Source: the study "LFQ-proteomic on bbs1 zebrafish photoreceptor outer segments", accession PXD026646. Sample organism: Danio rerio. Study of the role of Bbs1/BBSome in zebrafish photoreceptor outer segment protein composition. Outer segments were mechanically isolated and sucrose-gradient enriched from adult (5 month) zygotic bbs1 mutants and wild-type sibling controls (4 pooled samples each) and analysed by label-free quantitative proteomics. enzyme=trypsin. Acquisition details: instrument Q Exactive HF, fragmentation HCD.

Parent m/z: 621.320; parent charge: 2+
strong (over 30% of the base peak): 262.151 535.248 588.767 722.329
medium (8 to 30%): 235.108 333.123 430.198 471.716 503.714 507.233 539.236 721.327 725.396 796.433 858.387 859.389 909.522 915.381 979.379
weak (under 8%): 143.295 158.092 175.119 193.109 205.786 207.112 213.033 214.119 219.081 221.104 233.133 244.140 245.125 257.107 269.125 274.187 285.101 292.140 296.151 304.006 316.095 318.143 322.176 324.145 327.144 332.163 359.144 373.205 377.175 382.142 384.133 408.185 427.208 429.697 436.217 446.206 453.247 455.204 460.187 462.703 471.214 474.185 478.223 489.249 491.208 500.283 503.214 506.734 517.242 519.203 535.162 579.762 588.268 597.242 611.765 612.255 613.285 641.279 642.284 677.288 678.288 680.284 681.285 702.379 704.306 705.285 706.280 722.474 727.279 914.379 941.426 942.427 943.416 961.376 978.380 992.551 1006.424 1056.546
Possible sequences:
- NAM(+15.99)IAPQPEVR: 0.90
Monoisotopic mass: 1240.6234 Da
Matched intensity: 14%
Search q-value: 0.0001
Protein match: Retinoid isomerohydrolase (rpe65a, Q6PBW5)
Protein positions: 356-366
Observed mass: 1240.625 Da
Order taken from the database: N1-A2, P6-Q7, P8-E9
Peak labels:
158.092	a2
175.119	y1
269.125	b3-CH4SO
274.187	y2
316.095	b3-NH3
333.123	b3
446.206	b4
453.247	b5-CH4SO
489.249	a5
500.283	y4
517.242	b5
725.396	y6
796.433	y7
909.522	y8
992.551	y9-CH4SO
1056.546	y9